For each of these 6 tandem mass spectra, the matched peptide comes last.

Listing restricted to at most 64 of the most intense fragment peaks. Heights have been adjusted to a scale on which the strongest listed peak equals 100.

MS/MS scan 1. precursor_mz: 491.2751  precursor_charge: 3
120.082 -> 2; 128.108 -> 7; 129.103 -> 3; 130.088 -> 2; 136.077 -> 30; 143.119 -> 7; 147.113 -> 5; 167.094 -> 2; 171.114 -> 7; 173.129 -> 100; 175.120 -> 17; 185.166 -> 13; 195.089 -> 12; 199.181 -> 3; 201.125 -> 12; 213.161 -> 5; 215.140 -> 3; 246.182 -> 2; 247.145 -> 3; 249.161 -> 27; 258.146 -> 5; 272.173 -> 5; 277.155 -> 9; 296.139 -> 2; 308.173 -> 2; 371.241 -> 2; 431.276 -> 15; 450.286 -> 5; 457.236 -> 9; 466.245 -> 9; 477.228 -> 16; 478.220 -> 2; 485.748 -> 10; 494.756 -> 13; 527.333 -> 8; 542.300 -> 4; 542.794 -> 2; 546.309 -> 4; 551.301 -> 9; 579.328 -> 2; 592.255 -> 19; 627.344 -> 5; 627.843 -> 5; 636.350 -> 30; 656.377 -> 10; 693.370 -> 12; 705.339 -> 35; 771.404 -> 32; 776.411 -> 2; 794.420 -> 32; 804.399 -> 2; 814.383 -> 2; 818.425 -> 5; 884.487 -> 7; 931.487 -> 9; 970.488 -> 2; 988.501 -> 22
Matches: {"SIGLIGHTFDQKR": 0.99}
Chemical formula: C65H106N20O19
Mass error: +6.2 ppm
Share of listed intensity explained: 58%
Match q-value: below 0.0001
Peak assignments:
120.082 -> 2 = imm F; 128.108 -> 7 = n/a; 129.103 -> 3 = n/a; 130.088 -> 2 = n/a; 136.077 -> 30 = n/a; 143.119 -> 7 = internal-IG-CO; 147.113 -> 5 = n/a; 167.094 -> 2 = internal-GH-CO; 171.114 -> 7 = internal-IG; 173.129 -> 100 = a2; 175.120 -> 17 = y1; 185.166 -> 13 = n/a; 195.089 -> 12 = internal-GH; 199.181 -> 3 = n/a; 201.125 -> 12 = b2; 213.161 -> 5 = n/a; 215.140 -> 3 = n/a; 246.182 -> 2 = n/a; 247.145 -> 3 = n/a; 249.161 -> 27 = n/a; 258.146 -> 5 = b3; 272.173 -> 5 = n/a; 277.155 -> 9 = n/a; 296.139 -> 2 = internal-GHT; 308.173 -> 2 = internal-IGH; 371.241 -> 2 = n/a; 431.276 -> 15 = y3; 450.286 -> 5 = n/a; 457.236 -> 9 = y7-H2O^2; 466.245 -> 9 = y7^2; 477.228 -> 16 = n/a; 478.220 -> 2 = n/a; 485.748 -> 10 = y8-H2O^2; 494.756 -> 13 = y8^2; 527.333 -> 8 = n/a; 542.300 -> 4 = y9-H2O^2; 542.794 -> 2 = y9-NH3^2; 546.309 -> 4 = y4; 551.301 -> 9 = y9^2; 579.328 -> 2 = n/a; 592.255 -> 19 = n/a; 627.344 -> 5 = y11-H2O^2; 627.843 -> 5 = y11-NH3^2; 636.350 -> 30 = y11^2; 656.377 -> 10 = n/a; 693.370 -> 12 = y5; 705.339 -> 35 = n/a; 771.404 -> 32 = n/a; 776.411 -> 2 = y6-H2O; 794.420 -> 32 = y6; 804.399 -> 2 = n/a; 814.383 -> 2 = n/a; 818.425 -> 5 = n/a; 884.487 -> 7 = n/a; 931.487 -> 9 = y7; 970.488 -> 2 = y8-H2O; 988.501 -> 22 = y8

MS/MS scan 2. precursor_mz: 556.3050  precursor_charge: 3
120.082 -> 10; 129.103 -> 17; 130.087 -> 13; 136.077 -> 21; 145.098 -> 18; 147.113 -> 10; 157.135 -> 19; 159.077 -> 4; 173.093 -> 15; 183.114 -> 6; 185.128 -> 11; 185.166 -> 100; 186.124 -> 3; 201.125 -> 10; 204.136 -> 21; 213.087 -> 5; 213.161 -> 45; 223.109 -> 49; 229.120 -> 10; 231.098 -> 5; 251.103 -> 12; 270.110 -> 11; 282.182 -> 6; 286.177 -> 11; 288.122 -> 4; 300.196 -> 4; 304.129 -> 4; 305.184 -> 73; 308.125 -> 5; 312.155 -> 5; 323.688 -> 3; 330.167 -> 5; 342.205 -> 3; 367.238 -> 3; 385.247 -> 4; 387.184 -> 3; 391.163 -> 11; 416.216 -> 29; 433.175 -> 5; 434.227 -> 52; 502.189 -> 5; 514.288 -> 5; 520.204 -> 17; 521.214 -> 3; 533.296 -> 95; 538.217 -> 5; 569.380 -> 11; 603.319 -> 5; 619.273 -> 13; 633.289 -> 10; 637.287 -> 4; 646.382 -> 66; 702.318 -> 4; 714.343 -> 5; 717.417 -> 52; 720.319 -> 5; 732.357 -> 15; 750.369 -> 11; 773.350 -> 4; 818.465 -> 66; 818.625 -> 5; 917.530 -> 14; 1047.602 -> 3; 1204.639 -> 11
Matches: {"LVSYGTEVTAIVETGK": 0.99}
Chemical formula: C74H123N17O26
Mass error: +6.4 ppm
Share of listed intensity explained: 87%
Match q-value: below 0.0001
Peak assignments:
120.082 -> 10 = n/a; 129.103 -> 17 = y1-H2O; 130.087 -> 13 = y1-NH3; 136.077 -> 21 = imm Y; 145.098 -> 18 = internal-TA-CO; 147.113 -> 10 = y1; 157.135 -> 19 = internal-AI-CO; 159.077 -> 4 = internal-GT; 173.093 -> 15 = internal-TA; 183.114 -> 6 = internal-VT-H2O; 185.128 -> 11 = internal-AI; 185.166 -> 100 = a2; 186.124 -> 3 = y2-H2O; 201.125 -> 10 = internal-VT; 204.136 -> 21 = y2; 213.087 -> 5 = internal-TE-H2O; 213.161 -> 45 = b2; 223.109 -> 49 = internal-SY-CO; 229.120 -> 10 = internal-EV; 231.098 -> 5 = internal-TE; 251.103 -> 12 = internal-SY; 270.110 -> 11 = internal-GTE-H2O; 282.182 -> 6 = b3-H2O; 286.177 -> 11 = internal-TAI; 288.122 -> 4 = internal-GTE; 300.196 -> 4 = b3; 304.129 -> 4 = n/a; 305.184 -> 73 = y3; 308.125 -> 5 = internal-SYG; 312.155 -> 5 = internal-TEV-H2O; 323.688 -> 3 = y6^2; 330.167 -> 5 = internal-TEV; 342.205 -> 3 = internal-IVE; 367.238 -> 3 = n/a; 385.247 -> 4 = internal-VTAI; 387.184 -> 3 = n/a; 391.163 -> 11 = n/a; 416.216 -> 29 = y4-H2O; 433.175 -> 5 = n/a; 434.227 -> 52 = y4; 502.189 -> 5 = n/a; 514.288 -> 5 = n/a; 520.204 -> 17 = n/a; 521.214 -> 3 = n/a; 533.296 -> 95 = y5; 538.217 -> 5 = n/a; 569.380 -> 11 = n/a; 603.319 -> 5 = b6-H2O; 619.273 -> 13 = n/a; 633.289 -> 10 = n/a; 637.287 -> 4 = n/a; 646.382 -> 66 = y6; 702.318 -> 4 = n/a; 714.343 -> 5 = n/a; 717.417 -> 52 = y7; 720.319 -> 5 = n/a; 732.357 -> 15 = b7-H2O; 750.369 -> 11 = b7; 773.350 -> 4 = n/a; 818.465 -> 66 = y8; 818.625 -> 5 = n/a; 917.530 -> 14 = y9; 1047.602 -> 3 = n/a; 1204.639 -> 11 = y12

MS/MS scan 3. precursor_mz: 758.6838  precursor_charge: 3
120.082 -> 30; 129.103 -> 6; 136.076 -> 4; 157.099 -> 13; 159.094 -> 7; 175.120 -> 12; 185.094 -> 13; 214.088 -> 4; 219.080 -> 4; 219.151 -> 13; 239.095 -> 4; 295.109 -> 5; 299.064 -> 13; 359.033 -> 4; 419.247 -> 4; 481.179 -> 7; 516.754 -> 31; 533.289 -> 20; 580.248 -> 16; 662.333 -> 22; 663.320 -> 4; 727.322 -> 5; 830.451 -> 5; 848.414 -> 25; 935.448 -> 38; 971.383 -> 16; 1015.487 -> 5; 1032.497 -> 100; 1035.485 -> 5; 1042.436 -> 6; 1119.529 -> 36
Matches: {"VFM[+15.9949]ADFEDALSPSWENLMR": 0.99}
Chemical formula: C101H148N24O32S2
Mass error: +7.2 ppm
Share of listed intensity explained: 89%
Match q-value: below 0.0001
Source protein: Malate synthase (MLS, Q9LZC3)
Peak assignments:
120.082 -> 30 = imm F; 129.103 -> 6 = n/a; 136.076 -> 4 = n/a; 157.099 -> 13 = internal-SP-CO; 159.094 -> 7 = imm W; 175.120 -> 12 = y1; 185.094 -> 13 = internal-SP; 214.088 -> 4 = n/a; 219.080 -> 4 = internal-M[+15.9949]A; 219.151 -> 13 = a2; 239.095 -> 4 = n/a; 295.109 -> 5 = n/a; 299.064 -> 13 = n/a; 359.033 -> 4 = n/a; 419.247 -> 4 = y3; 481.179 -> 7 = internal-FM[+15.9949]AD; 516.754 -> 31 = y8^2; 533.289 -> 20 = y4; 580.248 -> 16 = b5; 662.333 -> 22 = y5; 663.320 -> 4 = b6-CH4SO; 727.322 -> 5 = b6; 830.451 -> 5 = n/a; 848.414 -> 25 = y6; 935.448 -> 38 = y7; 971.383 -> 16 = b8; 1015.487 -> 5 = n/a; 1032.497 -> 100 = y8; 1035.485 -> 5 = n/a; 1042.436 -> 6 = b9; 1119.529 -> 36 = y9

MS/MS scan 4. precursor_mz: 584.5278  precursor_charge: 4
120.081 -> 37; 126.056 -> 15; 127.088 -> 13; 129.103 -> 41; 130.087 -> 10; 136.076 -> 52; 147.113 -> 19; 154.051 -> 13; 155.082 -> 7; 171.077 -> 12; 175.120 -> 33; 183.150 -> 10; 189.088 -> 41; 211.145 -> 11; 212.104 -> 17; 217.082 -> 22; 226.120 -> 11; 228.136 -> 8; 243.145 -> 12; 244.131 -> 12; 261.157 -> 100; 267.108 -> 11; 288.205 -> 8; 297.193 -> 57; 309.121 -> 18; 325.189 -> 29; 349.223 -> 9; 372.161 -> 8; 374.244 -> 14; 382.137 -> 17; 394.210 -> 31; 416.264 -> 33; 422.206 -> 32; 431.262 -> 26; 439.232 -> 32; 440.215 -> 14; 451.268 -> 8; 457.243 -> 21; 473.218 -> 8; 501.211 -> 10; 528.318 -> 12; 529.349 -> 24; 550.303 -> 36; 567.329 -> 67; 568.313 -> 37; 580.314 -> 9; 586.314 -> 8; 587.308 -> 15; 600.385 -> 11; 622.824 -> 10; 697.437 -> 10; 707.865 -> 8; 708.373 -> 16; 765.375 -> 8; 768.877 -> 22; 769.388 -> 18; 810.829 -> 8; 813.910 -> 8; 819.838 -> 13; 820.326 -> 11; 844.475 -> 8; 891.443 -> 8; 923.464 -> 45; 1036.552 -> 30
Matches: {"HEDPTEPDSREEESPALGAIR": 0.99}
Chemical formula: C96H151N29O39
Mass error: +4.1 ppm
Share of listed intensity explained: 15%
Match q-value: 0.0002
Peak assignments:
120.081 -> 37 = n/a; 126.056 -> 15 = n/a; 127.088 -> 13 = n/a; 129.103 -> 41 = n/a; 130.087 -> 10 = n/a; 136.076 -> 52 = n/a; 147.113 -> 19 = n/a; 154.051 -> 13 = n/a; 155.082 -> 7 = n/a; 171.077 -> 12 = n/a; 175.120 -> 33 = y1; 183.150 -> 10 = n/a; 189.088 -> 41 = n/a; 211.145 -> 11 = n/a; 212.104 -> 17 = n/a; 217.082 -> 22 = n/a; 226.120 -> 11 = n/a; 228.136 -> 8 = n/a; 243.145 -> 12 = n/a; 244.131 -> 12 = n/a; 261.157 -> 100 = n/a; 267.108 -> 11 = b2; 288.205 -> 8 = y2; 297.193 -> 57 = n/a; 309.121 -> 18 = n/a; 325.189 -> 29 = n/a; 349.223 -> 9 = y7^2; 372.161 -> 8 = n/a; 374.244 -> 14 = n/a; 382.137 -> 17 = b3; 394.210 -> 31 = n/a; 416.264 -> 33 = y4; 422.206 -> 32 = n/a; 431.262 -> 26 = n/a; 439.232 -> 32 = n/a; 440.215 -> 14 = n/a; 451.268 -> 8 = n/a; 457.243 -> 21 = n/a; 473.218 -> 8 = n/a; 501.211 -> 10 = n/a; 528.318 -> 12 = n/a; 529.349 -> 24 = y5; 550.303 -> 36 = n/a; 567.329 -> 67 = n/a; 568.313 -> 37 = n/a; 580.314 -> 9 = n/a; 586.314 -> 8 = n/a; 587.308 -> 15 = n/a; 600.385 -> 11 = y6; 622.824 -> 10 = n/a; 697.437 -> 10 = y7; 707.865 -> 8 = y13^2; 708.373 -> 16 = n/a; 765.375 -> 8 = y14^2; 768.877 -> 22 = n/a; 769.388 -> 18 = n/a; 810.829 -> 8 = b14-H2O^2; 813.910 -> 8 = y15^2; 819.838 -> 13 = b14^2; 820.326 -> 11 = n/a; 844.475 -> 8 = n/a; 891.443 -> 8 = n/a; 923.464 -> 45 = n/a; 1036.552 -> 30 = n/a

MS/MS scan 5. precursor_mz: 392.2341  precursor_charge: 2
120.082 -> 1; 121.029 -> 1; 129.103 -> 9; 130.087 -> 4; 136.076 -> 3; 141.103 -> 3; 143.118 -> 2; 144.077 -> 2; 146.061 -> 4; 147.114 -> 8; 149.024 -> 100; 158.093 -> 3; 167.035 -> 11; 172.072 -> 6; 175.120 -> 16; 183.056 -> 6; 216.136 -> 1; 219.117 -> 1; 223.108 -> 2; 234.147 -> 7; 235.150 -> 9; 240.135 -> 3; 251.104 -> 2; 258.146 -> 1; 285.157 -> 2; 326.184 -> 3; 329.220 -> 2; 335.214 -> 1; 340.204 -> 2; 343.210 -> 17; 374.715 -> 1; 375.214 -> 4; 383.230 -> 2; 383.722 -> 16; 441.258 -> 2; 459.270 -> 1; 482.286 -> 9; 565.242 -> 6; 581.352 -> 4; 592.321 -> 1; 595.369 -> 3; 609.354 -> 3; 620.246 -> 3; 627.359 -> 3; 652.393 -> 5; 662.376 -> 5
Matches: {"NGLRPAR": 0.99}
Chemical formula: C32H58N14O9
Mass error: +3.2 ppm
Share of listed intensity explained: 32%
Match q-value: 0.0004
Peak assignments:
120.082 -> 1 = n/a; 121.029 -> 1 = n/a; 129.103 -> 9 = n/a; 130.087 -> 4 = n/a; 136.076 -> 3 = n/a; 141.103 -> 3 = n/a; 143.118 -> 2 = n/a; 144.077 -> 2 = a2; 146.061 -> 4 = n/a; 147.114 -> 8 = n/a; 149.024 -> 100 = n/a; 158.093 -> 3 = y1-NH3; 167.035 -> 11 = n/a; 172.072 -> 6 = b2; 175.120 -> 16 = y1; 183.056 -> 6 = n/a; 216.136 -> 1 = n/a; 219.117 -> 1 = n/a; 223.108 -> 2 = n/a; 234.147 -> 7 = n/a; 235.150 -> 9 = n/a; 240.135 -> 3 = n/a; 251.104 -> 2 = n/a; 258.146 -> 1 = n/a; 285.157 -> 2 = b3; 326.184 -> 3 = y3-NH3; 329.220 -> 2 = n/a; 335.214 -> 1 = y6^2; 340.204 -> 2 = n/a; 343.210 -> 17 = y3; 374.715 -> 1 = n/a; 375.214 -> 4 = n/a; 383.230 -> 2 = parent-H2O^2; 383.722 -> 16 = parent-NH3^2; 441.258 -> 2 = b4; 459.270 -> 1 = n/a; 482.286 -> 9 = y4-NH3; 565.242 -> 6 = n/a; 581.352 -> 4 = a6; 592.321 -> 1 = b6-NH3; 595.369 -> 3 = y5-NH3; 609.354 -> 3 = b6; 620.246 -> 3 = n/a; 627.359 -> 3 = n/a; 652.393 -> 5 = y6-NH3; 662.376 -> 5 = n/a

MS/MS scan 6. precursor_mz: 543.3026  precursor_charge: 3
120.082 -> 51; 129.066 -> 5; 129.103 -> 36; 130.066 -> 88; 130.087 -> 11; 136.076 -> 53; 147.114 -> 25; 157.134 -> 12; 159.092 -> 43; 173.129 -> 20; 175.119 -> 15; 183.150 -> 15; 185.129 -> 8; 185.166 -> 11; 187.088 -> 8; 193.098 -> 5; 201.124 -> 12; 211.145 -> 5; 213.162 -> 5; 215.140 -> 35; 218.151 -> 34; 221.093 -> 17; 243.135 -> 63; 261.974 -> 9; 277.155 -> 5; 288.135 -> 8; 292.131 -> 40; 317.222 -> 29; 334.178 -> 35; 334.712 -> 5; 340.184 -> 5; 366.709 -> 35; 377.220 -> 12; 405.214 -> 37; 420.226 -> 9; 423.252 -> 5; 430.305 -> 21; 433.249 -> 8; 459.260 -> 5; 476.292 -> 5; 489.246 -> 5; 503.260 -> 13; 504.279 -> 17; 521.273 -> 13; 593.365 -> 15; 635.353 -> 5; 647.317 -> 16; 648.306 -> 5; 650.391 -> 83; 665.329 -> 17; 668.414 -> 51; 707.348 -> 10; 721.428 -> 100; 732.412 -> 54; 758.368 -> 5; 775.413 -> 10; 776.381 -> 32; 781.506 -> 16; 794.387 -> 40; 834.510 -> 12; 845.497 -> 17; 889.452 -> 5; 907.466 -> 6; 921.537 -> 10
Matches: {"KYQTWSIAGYLVAK": 0.99}
Chemical formula: C78H118N18O20
Mass error: +5.5 ppm
Share of listed intensity explained: 57%
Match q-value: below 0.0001
Peak assignments:
120.082 -> 51 = n/a; 129.066 -> 5 = internal-AG; 129.103 -> 36 = y1-H2O; 130.066 -> 88 = n/a; 130.087 -> 11 = y1-NH3; 136.076 -> 53 = imm Y; 147.114 -> 25 = y1; 157.134 -> 12 = internal-IA-CO; 159.092 -> 43 = imm W; 173.129 -> 20 = n/a; 175.119 -> 15 = n/a; 183.150 -> 15 = n/a; 185.129 -> 8 = internal-IA; 185.166 -> 11 = internal-LV-CO; 187.088 -> 8 = n/a; 193.098 -> 5 = internal-GY-CO; 201.124 -> 12 = y2-NH3; 211.145 -> 5 = n/a; 213.162 -> 5 = internal-LV; 215.140 -> 35 = n/a; 218.151 -> 34 = y2; 221.093 -> 17 = internal-GY; 243.135 -> 63 = n/a; 261.974 -> 9 = n/a; 277.155 -> 5 = internal-YL; 288.135 -> 8 = internal-TW; 292.131 -> 40 = internal-YQ; 317.222 -> 29 = y3; 334.178 -> 35 = internal-GYL; 334.712 -> 5 = n/a; 340.184 -> 5 = n/a; 366.709 -> 35 = n/a; 377.220 -> 12 = n/a; 405.214 -> 37 = internal-IAGY; 420.226 -> 9 = b3; 423.252 -> 5 = n/a; 430.305 -> 21 = y4; 433.249 -> 8 = internal-GYLV; 459.260 -> 5 = n/a; 476.292 -> 5 = n/a; 489.246 -> 5 = n/a; 503.260 -> 13 = b4-H2O; 504.279 -> 17 = n/a; 521.273 -> 13 = b4; 593.365 -> 15 = y5; 635.353 -> 5 = n/a; 647.317 -> 16 = n/a; 648.306 -> 5 = n/a; 650.391 -> 83 = y6; 665.329 -> 17 = n/a; 668.414 -> 51 = n/a; 707.348 -> 10 = b5; 721.428 -> 100 = y7; 732.412 -> 54 = n/a; 758.368 -> 5 = n/a; 775.413 -> 10 = n/a; 776.381 -> 32 = b6-H2O; 781.506 -> 16 = n/a; 794.387 -> 40 = b6; 834.510 -> 12 = y8; 845.497 -> 17 = n/a; 889.452 -> 5 = b7-H2O; 907.466 -> 6 = b7; 921.537 -> 10 = y9

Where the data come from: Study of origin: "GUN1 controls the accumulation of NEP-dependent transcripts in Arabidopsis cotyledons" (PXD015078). Material from Arabidopsis thaliana was analysed. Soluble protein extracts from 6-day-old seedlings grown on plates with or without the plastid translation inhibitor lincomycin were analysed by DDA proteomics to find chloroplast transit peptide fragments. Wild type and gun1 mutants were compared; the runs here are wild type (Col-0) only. Protein cleavage by trypsin. Which instrument? Q Exactive.